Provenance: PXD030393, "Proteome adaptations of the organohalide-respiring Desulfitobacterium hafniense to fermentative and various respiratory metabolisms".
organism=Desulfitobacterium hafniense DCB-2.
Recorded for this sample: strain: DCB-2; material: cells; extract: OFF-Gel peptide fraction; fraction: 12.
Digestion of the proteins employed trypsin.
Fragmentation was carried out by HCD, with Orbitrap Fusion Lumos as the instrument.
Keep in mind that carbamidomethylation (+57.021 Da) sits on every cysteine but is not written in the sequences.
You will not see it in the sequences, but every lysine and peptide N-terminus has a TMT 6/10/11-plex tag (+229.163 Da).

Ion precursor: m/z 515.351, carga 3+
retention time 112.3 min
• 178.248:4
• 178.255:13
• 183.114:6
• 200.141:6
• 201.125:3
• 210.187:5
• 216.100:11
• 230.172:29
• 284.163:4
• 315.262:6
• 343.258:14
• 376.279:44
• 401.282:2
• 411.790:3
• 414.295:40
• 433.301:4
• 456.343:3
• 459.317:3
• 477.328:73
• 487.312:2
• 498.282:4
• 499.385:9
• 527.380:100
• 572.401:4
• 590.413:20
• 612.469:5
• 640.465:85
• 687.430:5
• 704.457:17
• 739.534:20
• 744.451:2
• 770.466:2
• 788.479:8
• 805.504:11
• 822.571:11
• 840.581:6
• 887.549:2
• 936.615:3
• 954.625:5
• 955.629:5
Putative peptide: IAIIVTNLTK
Estimated probability: 99%
PTMs: only the fixed ones
Formula: C66[13C]8H132N14[15N]2O18
Matched intensity: 91%
Backbone bonds with an ion: 9 of 9
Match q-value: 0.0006
Protein: Citrate lyase alpha chain (Dhaf_4206, B8FTX1)
Location: 414-423
Fragment assignments: 527.380: b3, 640.465: b4, 477.328: y2, 376.279: y1, 414.295: b2, 230.172: cleaved tag, 739.534: b5, 590.413: y3, 704.457: y4, 343.258: b1, 822.571: b6-H2O, 216.100: internal TN, 805.504: y5, 499.385: a3, 788.479: y5-NH3, 183.114: internal VT-H2O, 315.262: a1, 840.581: b6, 612.469: a4, 687.430: y4-NH3, 955.629: b7 13C, 954.625: b7, 572.401: y3-H2O, 201.125: internal VT, 936.615: b7-H2O, 459.317: y2-H2O, 887.549: y6-NH3